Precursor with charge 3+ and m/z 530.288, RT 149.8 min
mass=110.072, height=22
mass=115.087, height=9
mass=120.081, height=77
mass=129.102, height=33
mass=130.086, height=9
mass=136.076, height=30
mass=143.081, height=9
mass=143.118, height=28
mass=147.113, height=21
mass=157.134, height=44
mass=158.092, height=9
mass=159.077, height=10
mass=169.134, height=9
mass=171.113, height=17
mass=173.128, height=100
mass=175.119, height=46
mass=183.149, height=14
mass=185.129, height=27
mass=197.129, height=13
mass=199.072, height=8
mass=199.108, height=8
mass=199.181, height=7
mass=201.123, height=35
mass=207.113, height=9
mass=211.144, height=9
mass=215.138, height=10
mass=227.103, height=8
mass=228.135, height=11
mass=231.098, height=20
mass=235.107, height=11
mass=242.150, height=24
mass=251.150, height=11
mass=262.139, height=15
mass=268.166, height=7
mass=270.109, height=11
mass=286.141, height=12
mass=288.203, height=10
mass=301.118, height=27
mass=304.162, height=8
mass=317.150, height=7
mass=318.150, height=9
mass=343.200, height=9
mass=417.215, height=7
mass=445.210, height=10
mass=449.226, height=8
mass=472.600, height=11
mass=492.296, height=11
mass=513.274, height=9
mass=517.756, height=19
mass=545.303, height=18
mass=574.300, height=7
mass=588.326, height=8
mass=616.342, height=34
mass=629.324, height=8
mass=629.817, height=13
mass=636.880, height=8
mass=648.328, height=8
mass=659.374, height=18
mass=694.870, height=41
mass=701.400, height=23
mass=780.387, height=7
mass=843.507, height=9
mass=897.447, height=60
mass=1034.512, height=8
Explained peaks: imm. H at 110.072, imm. Y at 136.076, y(1)-NH3 at 158.092, a(2) at 173.128, y(1) at 175.119, b(2) at 201.123, y(7)^2 at 449.226, internal LQLH at 492.296, y(8)^2 at 517.756, y(9)^2 at 574.300, y(10)-H2O^2 at 629.324, y(10)-NH3^2 at 629.817, y(11)^2 at 694.870, y(7) at 897.447, y(8) at 1034.512
Proposed sequence: SLLQLHPEYAVYR
Probability correct: 90%
PTMs: none | Calculated mass: 1587.8409 Da | Share of listed intensity explained: 36% | Bond coverage: 5 of 12 | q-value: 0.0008 | Neutral mass: 1587.842 Da

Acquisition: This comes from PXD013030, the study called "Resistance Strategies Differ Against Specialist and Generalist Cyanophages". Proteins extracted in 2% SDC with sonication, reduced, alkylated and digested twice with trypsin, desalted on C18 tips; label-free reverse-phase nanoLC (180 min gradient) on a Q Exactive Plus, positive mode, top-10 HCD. Experimental condition: organism: Synechococcus; treatment: cyanophage infection. Proteins were digested with trypsin. Fragmented using HCD.